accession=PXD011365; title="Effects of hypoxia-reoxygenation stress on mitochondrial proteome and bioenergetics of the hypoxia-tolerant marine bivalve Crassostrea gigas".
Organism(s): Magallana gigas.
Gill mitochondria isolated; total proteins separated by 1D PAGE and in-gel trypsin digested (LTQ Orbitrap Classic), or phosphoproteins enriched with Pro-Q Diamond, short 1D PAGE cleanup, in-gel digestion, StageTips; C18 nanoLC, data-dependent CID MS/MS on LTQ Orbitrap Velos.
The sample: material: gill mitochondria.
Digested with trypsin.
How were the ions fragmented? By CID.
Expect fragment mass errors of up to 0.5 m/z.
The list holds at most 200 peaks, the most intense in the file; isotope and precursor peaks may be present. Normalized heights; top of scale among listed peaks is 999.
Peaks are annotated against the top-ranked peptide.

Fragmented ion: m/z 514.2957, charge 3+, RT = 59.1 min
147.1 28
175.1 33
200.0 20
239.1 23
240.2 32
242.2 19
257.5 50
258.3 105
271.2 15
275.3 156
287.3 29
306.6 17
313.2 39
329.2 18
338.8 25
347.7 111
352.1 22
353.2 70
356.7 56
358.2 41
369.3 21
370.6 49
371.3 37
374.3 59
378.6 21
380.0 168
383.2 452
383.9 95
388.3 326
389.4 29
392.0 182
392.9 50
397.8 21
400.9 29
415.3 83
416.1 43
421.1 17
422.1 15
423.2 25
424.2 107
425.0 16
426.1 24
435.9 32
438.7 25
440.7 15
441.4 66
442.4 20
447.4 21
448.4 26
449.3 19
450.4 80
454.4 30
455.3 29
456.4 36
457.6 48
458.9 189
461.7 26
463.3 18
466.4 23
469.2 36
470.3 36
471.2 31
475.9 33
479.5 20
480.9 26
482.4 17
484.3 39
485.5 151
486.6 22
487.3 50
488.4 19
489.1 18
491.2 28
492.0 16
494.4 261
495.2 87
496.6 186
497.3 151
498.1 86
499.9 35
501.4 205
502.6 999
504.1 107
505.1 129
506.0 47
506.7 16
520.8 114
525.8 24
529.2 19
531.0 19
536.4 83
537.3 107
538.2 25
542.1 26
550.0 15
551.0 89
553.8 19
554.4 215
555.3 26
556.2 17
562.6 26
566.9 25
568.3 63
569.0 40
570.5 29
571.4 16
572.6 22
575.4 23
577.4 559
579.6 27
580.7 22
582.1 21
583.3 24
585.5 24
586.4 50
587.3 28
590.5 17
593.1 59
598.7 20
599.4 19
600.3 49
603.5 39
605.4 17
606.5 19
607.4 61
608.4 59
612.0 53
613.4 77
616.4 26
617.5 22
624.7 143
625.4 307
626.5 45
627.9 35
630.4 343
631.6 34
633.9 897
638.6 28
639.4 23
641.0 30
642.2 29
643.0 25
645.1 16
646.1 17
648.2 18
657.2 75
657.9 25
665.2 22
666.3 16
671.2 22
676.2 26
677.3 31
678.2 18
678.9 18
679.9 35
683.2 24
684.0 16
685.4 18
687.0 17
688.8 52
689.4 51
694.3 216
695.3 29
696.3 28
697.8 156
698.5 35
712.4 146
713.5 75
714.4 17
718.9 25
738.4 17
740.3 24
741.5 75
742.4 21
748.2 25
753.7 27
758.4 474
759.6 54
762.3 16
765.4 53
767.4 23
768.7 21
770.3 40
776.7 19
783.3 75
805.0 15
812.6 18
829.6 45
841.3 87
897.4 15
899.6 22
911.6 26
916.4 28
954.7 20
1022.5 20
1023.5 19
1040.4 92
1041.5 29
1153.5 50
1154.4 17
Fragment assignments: y_1 +K (147.1) | y_2 +Q (275.3) | y_3 +L (388.3) | y_4 +L (501.4) | y_5 +E (630.4) | y_6 +Q (758.4) | y_6^2 (380.0) | y_7 +A (829.6) | y_7^2 (415.3) | y_8 +S (916.4) | y_8^2 (458.9) | y_9^2 +A (494.4) | y_10^2 +I (551.0) | b_5 (554.4) | b_6 +A (625.4) | b_7 +S (712.4) | b_9 +AQ (911.6) | b_10 +E (1040.4) | b_10^2 (520.8) | b_11^2 +L (577.4) | b_12^2 +L (633.9) | y_9-18^2 (485.5) | b_4-17 (424.2) | b_5-18 (536.4) | b_5-17 (537.3) | b_7-18^2 (347.7) | b_8-18^2 (383.2) | b_13^2 or y_13-18^2 (697.8) | y_3 M+1 (389.4) | b_4-17 M+1 (425.0) | b_5-17 M+1 (538.2) | b_5 M+1 (555.3) | b_6 M+1 (626.5) | y_5 M+1 (631.6) | b_7 M+1 (713.5) | b_10 M+1 (1041.5)
First choice: QQLAIASAQELLQK - 99%
PTMs: none; Formula: C67H117N19O22; Error: +2.1 ppm; Intensity explained: 47%; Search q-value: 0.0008; Protein: Mitochondrial import inner membrane translocase subunit (CGI_10011086, K1RCL2)